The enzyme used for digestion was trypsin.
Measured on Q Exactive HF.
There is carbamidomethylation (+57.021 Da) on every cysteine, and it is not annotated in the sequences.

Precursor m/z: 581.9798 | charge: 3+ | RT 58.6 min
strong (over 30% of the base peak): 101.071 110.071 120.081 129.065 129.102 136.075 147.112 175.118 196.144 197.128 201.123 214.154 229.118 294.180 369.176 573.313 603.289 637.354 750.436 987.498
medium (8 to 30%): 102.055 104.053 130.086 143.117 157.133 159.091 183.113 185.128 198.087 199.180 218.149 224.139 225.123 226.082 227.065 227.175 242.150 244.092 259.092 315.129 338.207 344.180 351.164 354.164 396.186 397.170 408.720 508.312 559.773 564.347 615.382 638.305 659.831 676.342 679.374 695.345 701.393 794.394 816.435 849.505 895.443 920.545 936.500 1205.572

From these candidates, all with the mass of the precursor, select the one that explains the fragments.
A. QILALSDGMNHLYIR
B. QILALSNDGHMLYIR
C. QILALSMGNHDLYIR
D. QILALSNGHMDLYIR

Chosen: C (QILALSMGNHDLYIR). Matched b and y ions per candidate: 8 for A, 8 for B, 12 for C and 9 for D.

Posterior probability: 99%
Assignments: 101.071 is a1, 104.053 is imm. M, 110.071 is imm. H, 136.075 is imm. Y, 175.118 is y1, 214.154 is a2, 224.139 is b2-H2O, 225.123 is b2-NH3, 242.150 is b2, 338.207 is b3-NH3, 408.720 is y6++, 559.773 is y9++, 564.347 is y4, 603.289 is y10++, 659.831 is y11++, 679.374 is y5, 695.345 is y12++, 816.435 is y6, 987.498 is y8, 1205.572 is y10